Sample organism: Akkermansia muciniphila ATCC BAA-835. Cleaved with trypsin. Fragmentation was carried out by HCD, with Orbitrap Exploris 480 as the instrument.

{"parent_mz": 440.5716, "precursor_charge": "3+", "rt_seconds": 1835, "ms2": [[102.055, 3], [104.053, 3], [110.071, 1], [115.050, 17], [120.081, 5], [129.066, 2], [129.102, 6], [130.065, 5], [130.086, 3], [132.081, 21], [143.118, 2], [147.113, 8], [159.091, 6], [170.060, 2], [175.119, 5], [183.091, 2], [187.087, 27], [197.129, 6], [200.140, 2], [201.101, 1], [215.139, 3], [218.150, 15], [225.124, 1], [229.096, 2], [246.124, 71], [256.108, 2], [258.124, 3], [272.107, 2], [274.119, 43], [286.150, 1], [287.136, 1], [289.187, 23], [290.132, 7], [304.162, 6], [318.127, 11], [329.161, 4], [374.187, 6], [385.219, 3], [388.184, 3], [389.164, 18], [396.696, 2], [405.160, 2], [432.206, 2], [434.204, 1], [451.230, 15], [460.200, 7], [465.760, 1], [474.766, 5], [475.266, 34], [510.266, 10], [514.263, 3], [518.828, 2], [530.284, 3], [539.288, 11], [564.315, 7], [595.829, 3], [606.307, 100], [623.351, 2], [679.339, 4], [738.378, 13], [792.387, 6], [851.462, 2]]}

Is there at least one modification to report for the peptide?
No, nothing to report.

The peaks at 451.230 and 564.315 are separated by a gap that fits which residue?
Difference 113.085, in line with leucine or isoleucine (L/I) (residue mass 113.084).

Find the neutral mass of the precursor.
Mass (neutral) 1318.693 Da, computed as (m/z − 1.00728) × 3.

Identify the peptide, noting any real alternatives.
ELERLDLFER
Reliability: 99%

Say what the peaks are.
451.23 is y3, 738.38 is b6-H2O, 539.29 is y8^2, 510.27 is b4-H2O, 564.32 is y4, 304.16 is y2, 474.77 is y7^2, 175.12 is y1, 120.08 is imm. F, 679.34 is y5, 530.28 is y8-H2O^2, 102.06 is a1, 595.83 is y9^2, 215.14 is a2, 623.35 is b5-H2O, 851.46 is b7-H2O, 225.12 is b2-H2O, 286.15 is y2-H2O, 465.76 is y7-H2O^2, 287.14 is y2-NH3, 434.20 is y3-NH3
Apparently also in the isolation window: SWMWAAK [z=2] - 147.11 is y1, 218.15 is y2, 274.12 is b2, 289.19 is y3, 405.16 is b3, 475.27 is y4, 606.31 is y5, 792.39 is y6